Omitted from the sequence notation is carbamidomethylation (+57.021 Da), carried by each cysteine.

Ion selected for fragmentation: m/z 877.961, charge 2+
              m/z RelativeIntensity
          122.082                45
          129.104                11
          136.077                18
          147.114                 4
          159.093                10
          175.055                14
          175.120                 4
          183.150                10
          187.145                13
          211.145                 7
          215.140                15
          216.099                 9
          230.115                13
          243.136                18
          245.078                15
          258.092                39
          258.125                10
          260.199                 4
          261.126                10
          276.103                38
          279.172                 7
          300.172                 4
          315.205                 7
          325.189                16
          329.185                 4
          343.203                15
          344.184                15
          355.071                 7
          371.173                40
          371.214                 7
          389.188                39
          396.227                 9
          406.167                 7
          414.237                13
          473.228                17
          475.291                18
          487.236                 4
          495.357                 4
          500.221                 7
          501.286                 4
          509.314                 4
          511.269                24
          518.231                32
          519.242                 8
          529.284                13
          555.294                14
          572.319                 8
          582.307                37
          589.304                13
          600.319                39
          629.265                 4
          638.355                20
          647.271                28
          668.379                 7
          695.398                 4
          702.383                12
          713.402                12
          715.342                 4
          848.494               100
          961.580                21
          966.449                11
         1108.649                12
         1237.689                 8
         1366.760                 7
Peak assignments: 147.114 y1+ +K, 260.199 y2+ +I, 475.291 y4+ +SQ, 638.355 y5+ +Y, 848.494 y7+ +PI, 961.580 y8+ +L, 1108.649 y9+ +F, 1237.689 y10+ +E, 175.055 b1+ +(+43.01)-M, 276.103 b2+ +T, 389.188 b3+ +L, 518.231 b4+ +E, 647.271 b5+ +E, 129.104 y1-H2O+, 258.092 b2-H2O+, 371.173 b3-H2O+, 500.221 b4-H2O+, 629.265 b5-H2O+, 183.150 int. LP-CO, 187.145 int. TL-CO, 211.145 int. LP, 215.140 int. TL, 216.099 int. SQ, 243.136 int. LE, 329.185 int. SQI, 344.184 int. TLE, 406.167 int. EEF, 473.228 int. TLEE, 589.304 int. PIYSQ, 702.383 int. PIYSQI, 136.077 Imm-Y
Leading candidate: (+43.01)-MTLEEFLPIYSQIK [highly likely]
Modifications: carbamylation on the N-terminus; Formula: C81H127N17O24S; Calculated monoisotopic mass: 1753.8961 Da; Intensity explained: 60%; Bond coverage: 11 of 13; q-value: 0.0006

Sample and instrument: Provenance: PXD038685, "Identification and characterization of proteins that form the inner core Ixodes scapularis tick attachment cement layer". The study's record names Ixodes scapularis and Oryctolagus cuniculus. Experimental condition: extract: urea protein extract, trypsin digest. The proteins had been digested by trypsin. Instrument | Q Exactive HF.